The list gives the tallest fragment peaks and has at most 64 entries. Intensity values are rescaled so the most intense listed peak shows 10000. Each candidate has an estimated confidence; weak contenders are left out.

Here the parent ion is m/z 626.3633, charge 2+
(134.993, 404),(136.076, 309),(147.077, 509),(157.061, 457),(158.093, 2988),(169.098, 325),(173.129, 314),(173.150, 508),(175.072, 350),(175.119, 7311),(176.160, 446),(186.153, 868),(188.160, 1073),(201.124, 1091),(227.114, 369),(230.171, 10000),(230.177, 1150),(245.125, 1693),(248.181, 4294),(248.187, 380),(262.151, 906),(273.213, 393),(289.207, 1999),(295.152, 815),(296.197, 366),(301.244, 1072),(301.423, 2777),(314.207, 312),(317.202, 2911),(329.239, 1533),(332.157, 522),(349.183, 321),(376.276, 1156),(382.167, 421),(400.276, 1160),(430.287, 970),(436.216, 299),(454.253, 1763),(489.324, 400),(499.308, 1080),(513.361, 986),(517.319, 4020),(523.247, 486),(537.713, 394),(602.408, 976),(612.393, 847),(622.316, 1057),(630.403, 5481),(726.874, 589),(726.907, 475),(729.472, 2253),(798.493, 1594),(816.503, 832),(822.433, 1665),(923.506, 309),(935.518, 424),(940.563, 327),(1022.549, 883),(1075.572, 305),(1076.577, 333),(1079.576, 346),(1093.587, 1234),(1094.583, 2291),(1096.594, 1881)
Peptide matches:
#1 [TMT6plex]-SLSLVSSSSR, 99%
Modified residues: a TMT 6/10/11-plex tag on the N-terminus
Mass error: +7.0 ppm
Matched intensity: 63%
Backbone bonds with an ion: 9 of 9
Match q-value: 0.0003
Source protein: Vacuolar protein sorting 13D (Vps13d, B1ART2)
Position in protein: 2682-2691
Species: Mus musculus
Measured neutral mass: 1250.712 Da
Residues whose order the peaks leave open: none
Marked peaks: 147.077 = int. SS-CO, 157.061 = int. SS-H2O, 158.093 = y1-NH3, 173.129 = int. LS-CO, 175.072 = int. SS, 175.119 = y1, 201.124 = int. LS, 230.171 = intact tag, 245.125 = y2-NH3, 262.151 = y2, 289.207 = a1, 296.197 = int. LSL-H2O, 314.207 = int. LSL, 317.202 = b1, 332.157 = y3-NH3, 349.183 = y3, 430.287 = b2, 436.216 = y4, 489.324 = a3, 499.308 = b3-H2O, 517.319 = b3, 523.247 = y5, 602.408 = a4, 612.393 = b4-H2O, 622.316 = y6, 630.403 = b4, 729.472 = b5, 798.493 = b6-H2O, 816.503 = b6, 822.433 = y8, 935.518 = y9

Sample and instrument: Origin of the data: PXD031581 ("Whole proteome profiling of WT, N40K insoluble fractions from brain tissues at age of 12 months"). The sample was taken from Mus musculus. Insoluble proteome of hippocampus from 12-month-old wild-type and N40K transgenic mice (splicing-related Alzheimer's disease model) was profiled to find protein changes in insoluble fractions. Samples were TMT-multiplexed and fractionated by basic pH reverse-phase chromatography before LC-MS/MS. Conditions of this sample: run type: fraction series; material: hippocampus; time: 12 months of age; extract: RIPA-insoluble fraction (8 M urea, 2% SDS); tmt mix: wild type and N40K transgenic; fraction: 15. Protease used: trypsin. Mass spectrometer: Q Exactive HF. Fragmentation method: HCD.